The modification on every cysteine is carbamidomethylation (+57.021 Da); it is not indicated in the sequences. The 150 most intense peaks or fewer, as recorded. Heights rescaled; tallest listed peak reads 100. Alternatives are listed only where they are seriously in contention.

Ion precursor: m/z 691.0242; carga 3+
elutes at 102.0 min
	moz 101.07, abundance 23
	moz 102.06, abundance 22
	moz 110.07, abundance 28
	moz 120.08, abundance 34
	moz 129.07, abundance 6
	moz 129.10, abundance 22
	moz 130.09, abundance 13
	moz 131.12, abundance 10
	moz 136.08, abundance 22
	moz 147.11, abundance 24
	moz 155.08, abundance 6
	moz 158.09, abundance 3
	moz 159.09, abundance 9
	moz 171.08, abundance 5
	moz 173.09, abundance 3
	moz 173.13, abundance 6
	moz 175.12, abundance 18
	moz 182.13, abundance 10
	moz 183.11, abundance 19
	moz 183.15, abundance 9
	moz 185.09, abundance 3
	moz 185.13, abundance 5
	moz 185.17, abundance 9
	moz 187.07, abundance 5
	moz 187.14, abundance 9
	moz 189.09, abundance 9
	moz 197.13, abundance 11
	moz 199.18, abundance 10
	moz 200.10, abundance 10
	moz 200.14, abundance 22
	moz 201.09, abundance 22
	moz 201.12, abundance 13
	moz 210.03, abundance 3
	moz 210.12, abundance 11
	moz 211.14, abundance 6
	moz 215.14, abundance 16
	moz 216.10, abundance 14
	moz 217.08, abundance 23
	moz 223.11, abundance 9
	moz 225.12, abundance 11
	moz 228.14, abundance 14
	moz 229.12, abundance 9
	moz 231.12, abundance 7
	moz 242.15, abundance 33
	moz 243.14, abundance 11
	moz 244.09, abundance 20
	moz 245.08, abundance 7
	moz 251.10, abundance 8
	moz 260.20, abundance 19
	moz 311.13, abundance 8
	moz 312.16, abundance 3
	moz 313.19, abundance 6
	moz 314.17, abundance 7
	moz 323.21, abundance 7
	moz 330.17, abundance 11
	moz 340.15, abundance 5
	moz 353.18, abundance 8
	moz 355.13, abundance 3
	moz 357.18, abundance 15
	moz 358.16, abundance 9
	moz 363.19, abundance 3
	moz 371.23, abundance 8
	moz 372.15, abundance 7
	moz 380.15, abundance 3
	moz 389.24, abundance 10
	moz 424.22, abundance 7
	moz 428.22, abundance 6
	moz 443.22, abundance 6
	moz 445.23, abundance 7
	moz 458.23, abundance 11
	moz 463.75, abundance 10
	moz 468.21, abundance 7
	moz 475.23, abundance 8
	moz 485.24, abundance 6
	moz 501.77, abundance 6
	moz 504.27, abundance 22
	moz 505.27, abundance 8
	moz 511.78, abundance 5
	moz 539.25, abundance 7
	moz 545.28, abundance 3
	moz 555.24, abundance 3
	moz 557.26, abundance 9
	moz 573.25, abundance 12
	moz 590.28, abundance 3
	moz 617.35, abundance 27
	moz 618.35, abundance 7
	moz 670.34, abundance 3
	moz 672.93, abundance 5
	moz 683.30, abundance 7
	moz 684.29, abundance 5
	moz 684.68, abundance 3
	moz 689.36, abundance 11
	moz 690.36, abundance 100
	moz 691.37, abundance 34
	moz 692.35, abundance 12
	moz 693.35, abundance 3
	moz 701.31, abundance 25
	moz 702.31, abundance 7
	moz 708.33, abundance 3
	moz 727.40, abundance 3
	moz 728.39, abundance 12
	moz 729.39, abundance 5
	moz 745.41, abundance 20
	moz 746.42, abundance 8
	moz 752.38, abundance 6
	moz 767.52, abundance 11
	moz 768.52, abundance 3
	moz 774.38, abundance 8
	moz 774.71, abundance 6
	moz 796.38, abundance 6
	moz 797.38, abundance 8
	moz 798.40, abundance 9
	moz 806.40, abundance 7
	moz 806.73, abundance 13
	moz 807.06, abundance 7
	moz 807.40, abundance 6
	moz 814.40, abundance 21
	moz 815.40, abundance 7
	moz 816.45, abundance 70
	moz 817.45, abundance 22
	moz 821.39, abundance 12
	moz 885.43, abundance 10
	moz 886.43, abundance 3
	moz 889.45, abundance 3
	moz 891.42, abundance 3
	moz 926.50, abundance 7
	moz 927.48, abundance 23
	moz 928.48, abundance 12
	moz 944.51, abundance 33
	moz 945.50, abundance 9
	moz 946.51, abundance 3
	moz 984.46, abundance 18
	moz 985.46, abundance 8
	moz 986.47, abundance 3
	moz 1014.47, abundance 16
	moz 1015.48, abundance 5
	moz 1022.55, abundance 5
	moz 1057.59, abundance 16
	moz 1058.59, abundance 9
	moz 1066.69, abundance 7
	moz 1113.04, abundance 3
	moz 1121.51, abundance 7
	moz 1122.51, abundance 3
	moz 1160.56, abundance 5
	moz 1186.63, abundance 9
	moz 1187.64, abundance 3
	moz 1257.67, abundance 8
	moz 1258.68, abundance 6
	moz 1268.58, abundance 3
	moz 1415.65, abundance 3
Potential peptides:
  TDLQDQIAELQAQIDELK (99%)
Theoretical neutral mass: 2070.0481 Da | Mass error: +1.3 ppm | Bond coverage: 16 of 17 | Protein match: Myosin-10 (MYH10, P35580) | Location: 1065-1082 | Species: Homo sapiens | Neutral mass: 2070.051 Da | Order not fixed by the main ion series: T1-D2
Peak annotations:
147.11,y1
260.20,y2
389.24,y3
504.27,y4
617.35,y5
745.41,y6
816.45,y7
944.51,y8
1057.59,y9
1186.63,y10
1257.67,y11
217.08,b2
330.17,b3
458.23,b4
573.25,b5
701.31,b6
814.40,b7
885.43,b8
1014.47,b9
129.10,y1-18
130.09,y1-17
371.23,y3-18
727.40,y6-18
728.39,y6-17
926.50,y8-18
927.48,y8-17
463.75,y8-18^2
312.16,b3-18
555.24,b5-18
683.30,b6-18
684.29,b6-17
796.38,b7-18
189.09,a2
313.19,int(QIA)
314.17,int(IAE)
340.15,int(IDE-18)
357.18,int(DLQ)
358.16,int(IDE)
372.15,int(QDQ)
428.22,int(DQIA)
485.24,int(LQDQ)
101.07,Imm-Q
102.06,Imm-E
505.27,y4 13C
618.35,y5 13C
702.31,b6 13C
729.39,y6-17 13C
746.42,y6 13C
815.40,b7 13C
817.45,y7 13C
886.43,b8 13C
928.48,y8-17 13C
945.50,y8 13C
946.51,y8 13C2
1015.48,b9 13C
1058.59,y9 13C
1187.64,y10 13C
1258.68,y11 13C

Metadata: Sample source (organism): Homo sapiens. The sample: material: kidney tissue; method: LC-MS/MS, Q Exactive HF. Precursors were fragmented using HCD.